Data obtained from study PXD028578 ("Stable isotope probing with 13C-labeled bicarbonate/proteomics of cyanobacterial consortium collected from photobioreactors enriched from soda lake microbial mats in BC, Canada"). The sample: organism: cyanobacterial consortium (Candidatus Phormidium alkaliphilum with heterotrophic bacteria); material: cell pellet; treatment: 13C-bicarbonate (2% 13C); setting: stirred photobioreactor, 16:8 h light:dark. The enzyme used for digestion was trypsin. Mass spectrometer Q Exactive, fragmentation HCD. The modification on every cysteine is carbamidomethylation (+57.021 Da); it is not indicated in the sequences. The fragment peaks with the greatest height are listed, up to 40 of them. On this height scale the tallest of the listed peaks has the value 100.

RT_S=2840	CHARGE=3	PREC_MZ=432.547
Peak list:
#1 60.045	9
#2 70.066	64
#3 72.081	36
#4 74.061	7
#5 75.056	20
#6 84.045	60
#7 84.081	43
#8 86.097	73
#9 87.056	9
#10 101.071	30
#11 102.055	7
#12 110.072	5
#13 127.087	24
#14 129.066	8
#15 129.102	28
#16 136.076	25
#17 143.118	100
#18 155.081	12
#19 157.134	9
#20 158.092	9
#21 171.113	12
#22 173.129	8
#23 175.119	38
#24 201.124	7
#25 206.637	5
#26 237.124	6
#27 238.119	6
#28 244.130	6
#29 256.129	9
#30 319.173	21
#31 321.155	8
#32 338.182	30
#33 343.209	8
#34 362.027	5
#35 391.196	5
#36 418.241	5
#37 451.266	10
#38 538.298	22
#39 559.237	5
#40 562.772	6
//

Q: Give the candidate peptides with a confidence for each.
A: KDEEGAQSLYR 0.99

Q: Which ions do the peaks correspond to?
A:
175.119  y1
338.182  y2
451.266  y3
538.298  y4
244.130  b2
559.237  b5
158.092  y1-NH3
321.155  y2-NH3
60.045  immonium S
84.045  immonium E-H2O
84.081  immonium K-NH3
86.097  immonium L/I
101.071  immonium Q
102.055  immonium E
136.076  immonium Y